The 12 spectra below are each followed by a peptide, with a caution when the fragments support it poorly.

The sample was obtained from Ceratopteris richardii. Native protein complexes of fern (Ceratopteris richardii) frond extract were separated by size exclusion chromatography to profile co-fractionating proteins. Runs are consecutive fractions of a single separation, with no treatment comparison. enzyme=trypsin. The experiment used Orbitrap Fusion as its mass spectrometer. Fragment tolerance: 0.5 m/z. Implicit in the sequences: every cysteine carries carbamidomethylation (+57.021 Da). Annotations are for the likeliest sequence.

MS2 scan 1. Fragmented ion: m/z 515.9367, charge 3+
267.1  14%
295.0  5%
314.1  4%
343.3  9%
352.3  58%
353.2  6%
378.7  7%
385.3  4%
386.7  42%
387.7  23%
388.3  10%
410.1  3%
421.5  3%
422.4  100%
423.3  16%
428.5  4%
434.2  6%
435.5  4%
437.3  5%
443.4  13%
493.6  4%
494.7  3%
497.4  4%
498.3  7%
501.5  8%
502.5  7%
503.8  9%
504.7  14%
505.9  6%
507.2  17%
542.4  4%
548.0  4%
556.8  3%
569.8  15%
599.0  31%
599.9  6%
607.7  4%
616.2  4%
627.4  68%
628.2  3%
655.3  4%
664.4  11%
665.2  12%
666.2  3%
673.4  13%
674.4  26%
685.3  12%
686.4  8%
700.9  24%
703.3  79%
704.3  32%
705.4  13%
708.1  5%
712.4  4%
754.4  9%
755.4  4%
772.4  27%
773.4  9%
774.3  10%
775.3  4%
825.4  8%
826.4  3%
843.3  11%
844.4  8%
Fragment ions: 434.2 = y3 +MQR, 703.3 = y6 +PTA, 352.3 = y6^2, 774.3 = y7 +A, 437.3 = y8^2 +V, 542.4 = b5, 772.4 = b7 +MV, 386.7 = b7^2, 843.3 = b8 +A, 422.4 = b8^2, 556.8 = b11^2 +PTA, 685.3 = y6-H2O, 664.4 = y12-H2O^2, 314.1 = b3-H2O, 655.3 = b6-H2O, 754.4 = b7-H2O, 825.4 = b8-H2O, 673.4 = b6 or y12^2, 704.3 = y6 13C, 755.4 = b7-H2O 13C, 773.4 = b7 13C, 775.3 = y7 13C, 826.4 = b8-H2O 13C
First choice: ISMPIMVAPTAMQR, high

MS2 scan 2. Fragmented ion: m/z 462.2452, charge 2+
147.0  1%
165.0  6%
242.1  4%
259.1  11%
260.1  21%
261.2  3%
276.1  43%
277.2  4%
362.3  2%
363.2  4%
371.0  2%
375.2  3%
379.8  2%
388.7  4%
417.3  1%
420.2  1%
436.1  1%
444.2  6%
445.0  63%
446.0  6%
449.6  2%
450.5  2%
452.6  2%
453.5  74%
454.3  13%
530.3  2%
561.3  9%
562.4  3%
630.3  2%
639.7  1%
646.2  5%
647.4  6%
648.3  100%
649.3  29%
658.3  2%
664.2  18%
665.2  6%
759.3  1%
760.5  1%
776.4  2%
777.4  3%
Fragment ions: 260.1 = y2 +LK, 375.2 = y3 +D, 561.3 = y5 +SV, 648.3 = y6 +S, 776.4 = y7 +Q, 388.7 = y7^2, 276.1 = b2 +FQ, 363.2 = b3 +S, 664.2 = b6 +SVD, 777.4 = b7 +L, 242.1 = y2-H2O, 630.3 = y6-H2O, 259.1 = b2-NH3, 646.2 = b6-H2O, 647.4 = b6-NH3, 453.5 = precursor-H2O^2, 562.4 = y5 13C, 649.3 = y6 13C, 665.2 = b6 13C
First choice: FQSSVDLK, very high

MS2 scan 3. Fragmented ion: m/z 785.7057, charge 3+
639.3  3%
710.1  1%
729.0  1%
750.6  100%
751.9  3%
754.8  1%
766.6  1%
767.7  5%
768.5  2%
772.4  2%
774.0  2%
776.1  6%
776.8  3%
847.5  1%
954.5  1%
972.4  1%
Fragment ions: -
First choice: none found

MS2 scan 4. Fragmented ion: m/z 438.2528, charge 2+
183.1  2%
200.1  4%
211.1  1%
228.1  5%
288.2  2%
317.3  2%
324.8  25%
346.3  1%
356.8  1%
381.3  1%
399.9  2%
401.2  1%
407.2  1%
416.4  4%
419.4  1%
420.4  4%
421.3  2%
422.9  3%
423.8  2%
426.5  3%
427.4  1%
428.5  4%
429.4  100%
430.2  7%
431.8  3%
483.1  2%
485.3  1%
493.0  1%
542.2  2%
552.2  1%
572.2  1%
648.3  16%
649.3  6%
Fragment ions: -
First choice: unknown

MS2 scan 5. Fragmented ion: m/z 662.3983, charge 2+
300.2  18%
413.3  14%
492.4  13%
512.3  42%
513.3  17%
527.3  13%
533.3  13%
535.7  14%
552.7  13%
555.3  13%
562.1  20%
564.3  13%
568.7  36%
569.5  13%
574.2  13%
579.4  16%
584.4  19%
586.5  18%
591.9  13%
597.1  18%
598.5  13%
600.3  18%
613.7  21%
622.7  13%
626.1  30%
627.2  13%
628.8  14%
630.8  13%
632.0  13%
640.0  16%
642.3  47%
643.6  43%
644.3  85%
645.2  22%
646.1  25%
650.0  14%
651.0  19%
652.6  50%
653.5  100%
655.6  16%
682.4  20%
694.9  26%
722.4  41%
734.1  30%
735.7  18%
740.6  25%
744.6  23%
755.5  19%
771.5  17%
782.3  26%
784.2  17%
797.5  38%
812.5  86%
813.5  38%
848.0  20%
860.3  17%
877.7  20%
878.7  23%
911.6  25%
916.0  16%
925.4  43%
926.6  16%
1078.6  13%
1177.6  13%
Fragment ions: -
First choice: unassigned

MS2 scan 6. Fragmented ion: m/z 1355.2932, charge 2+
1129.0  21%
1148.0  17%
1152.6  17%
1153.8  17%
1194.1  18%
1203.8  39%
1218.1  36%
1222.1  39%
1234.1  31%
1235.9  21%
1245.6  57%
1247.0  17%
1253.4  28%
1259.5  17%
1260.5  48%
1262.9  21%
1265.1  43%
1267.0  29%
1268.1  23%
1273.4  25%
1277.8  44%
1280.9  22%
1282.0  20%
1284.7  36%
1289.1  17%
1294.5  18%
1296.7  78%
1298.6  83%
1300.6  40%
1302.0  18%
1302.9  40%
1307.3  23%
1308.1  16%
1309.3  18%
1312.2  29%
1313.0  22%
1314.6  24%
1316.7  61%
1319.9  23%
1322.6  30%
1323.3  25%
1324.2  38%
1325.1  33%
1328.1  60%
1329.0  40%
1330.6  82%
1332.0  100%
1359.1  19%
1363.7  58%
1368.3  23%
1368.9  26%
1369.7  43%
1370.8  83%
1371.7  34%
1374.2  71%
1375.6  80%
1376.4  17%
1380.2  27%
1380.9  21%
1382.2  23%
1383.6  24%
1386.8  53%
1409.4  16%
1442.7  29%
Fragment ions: -
First choice: unassigned

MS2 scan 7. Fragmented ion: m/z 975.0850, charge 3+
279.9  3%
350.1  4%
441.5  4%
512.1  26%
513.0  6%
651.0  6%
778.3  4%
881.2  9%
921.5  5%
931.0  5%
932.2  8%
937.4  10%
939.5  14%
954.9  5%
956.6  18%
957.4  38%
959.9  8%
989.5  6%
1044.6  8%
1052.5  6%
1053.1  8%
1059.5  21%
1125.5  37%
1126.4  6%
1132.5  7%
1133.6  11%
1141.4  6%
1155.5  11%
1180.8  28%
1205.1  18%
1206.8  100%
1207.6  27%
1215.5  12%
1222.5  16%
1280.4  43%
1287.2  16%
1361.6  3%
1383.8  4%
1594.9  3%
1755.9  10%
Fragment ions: -
First choice: no confident match

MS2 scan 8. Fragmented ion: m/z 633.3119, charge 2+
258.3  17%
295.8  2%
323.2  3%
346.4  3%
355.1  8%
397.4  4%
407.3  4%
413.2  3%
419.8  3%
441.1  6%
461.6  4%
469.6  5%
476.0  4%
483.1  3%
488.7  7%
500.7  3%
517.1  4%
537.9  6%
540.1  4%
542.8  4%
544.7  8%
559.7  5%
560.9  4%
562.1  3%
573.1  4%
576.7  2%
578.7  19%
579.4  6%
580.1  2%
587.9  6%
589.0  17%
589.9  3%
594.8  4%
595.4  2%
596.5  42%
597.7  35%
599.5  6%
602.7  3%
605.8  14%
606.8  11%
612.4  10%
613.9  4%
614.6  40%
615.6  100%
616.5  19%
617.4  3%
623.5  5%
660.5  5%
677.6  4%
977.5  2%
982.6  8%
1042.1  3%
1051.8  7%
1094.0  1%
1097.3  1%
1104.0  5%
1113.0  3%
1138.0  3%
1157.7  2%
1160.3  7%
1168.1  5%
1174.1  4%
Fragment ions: -
First choice: unassigned

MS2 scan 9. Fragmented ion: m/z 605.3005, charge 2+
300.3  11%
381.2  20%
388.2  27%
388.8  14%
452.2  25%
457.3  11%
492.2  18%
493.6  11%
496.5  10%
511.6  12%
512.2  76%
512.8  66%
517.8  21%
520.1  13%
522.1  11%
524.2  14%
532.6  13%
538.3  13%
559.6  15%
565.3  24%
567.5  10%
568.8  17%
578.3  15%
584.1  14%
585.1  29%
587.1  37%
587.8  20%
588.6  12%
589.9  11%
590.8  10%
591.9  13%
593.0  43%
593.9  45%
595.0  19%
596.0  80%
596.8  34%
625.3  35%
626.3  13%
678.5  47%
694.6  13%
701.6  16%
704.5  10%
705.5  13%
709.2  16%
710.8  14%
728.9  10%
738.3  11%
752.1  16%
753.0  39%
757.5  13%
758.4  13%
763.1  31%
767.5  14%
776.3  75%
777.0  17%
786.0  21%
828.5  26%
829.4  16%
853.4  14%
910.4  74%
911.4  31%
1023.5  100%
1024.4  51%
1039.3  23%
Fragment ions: -
First choice: unknown

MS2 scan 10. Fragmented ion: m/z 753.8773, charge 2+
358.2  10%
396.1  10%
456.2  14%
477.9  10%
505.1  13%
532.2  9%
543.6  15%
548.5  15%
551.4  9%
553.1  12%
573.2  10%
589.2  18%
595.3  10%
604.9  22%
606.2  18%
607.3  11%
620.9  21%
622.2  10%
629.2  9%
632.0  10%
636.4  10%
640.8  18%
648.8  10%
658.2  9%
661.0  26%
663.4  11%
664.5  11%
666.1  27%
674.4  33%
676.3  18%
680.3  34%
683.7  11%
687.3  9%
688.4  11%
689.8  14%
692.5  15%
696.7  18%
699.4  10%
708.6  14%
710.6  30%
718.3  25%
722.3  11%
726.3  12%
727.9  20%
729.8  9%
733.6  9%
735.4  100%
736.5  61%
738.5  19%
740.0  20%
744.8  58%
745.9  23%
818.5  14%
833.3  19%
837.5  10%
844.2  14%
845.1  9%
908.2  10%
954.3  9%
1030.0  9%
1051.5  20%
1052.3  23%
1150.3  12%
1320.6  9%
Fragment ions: -
First choice: none found

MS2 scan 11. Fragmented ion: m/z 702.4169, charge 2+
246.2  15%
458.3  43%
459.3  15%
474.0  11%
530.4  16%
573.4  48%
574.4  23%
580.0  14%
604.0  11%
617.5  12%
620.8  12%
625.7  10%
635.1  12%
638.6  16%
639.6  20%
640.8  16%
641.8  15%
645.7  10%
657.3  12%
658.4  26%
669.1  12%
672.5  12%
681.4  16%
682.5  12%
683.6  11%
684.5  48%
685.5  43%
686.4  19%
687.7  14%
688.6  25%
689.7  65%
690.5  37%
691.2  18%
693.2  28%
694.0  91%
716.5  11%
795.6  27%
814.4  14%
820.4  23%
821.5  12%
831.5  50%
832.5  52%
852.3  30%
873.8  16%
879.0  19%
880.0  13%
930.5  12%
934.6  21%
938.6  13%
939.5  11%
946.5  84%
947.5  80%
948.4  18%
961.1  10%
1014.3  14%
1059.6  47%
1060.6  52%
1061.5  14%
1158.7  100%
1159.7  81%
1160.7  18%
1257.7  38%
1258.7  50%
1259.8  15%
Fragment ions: 246.2 = y2 +VK, 458.3 = y4 +LV, 573.4 = y5 +D, 617.5 = b5, 716.5 = b6 +V, 831.5 = b7 +D, 946.5 = b8 +D, 1059.6 = b9 +L, 1158.7 = b10 +V, 580.0 = b10^2, 1257.7 = b11 +V, 814.4 = b7-NH3, 459.3 = y4 13C, 574.4 = y5 13C, 1159.7 = b10 13C
First choice: RFSLLVDDLVVK, high

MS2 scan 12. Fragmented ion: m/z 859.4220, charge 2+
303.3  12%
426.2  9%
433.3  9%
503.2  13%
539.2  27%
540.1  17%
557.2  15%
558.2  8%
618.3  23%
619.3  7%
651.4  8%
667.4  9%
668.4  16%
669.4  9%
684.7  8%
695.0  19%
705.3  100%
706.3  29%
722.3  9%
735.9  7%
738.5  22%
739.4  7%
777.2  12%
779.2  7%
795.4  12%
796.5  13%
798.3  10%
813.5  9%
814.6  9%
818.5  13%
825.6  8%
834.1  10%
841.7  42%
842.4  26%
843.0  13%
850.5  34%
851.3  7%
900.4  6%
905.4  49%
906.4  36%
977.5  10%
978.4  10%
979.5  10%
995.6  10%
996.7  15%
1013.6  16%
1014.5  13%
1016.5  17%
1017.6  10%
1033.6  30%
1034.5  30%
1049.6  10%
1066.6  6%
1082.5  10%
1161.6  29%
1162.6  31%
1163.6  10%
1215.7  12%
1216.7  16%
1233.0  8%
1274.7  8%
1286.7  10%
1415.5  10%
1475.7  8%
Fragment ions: 996.7 = y8, 1274.7 = y10 +MF, 722.3 = b6, 1049.6 = b9 +QQA, 1162.6 = b10 +L, 651.4 = y5-H2O, 557.2 = b5-H2O, 705.3 = b6-NH3, 706.3 = b6-NH3 13C, 1163.6 = b10 13C
First choice: EKADMFQQALFYAR, high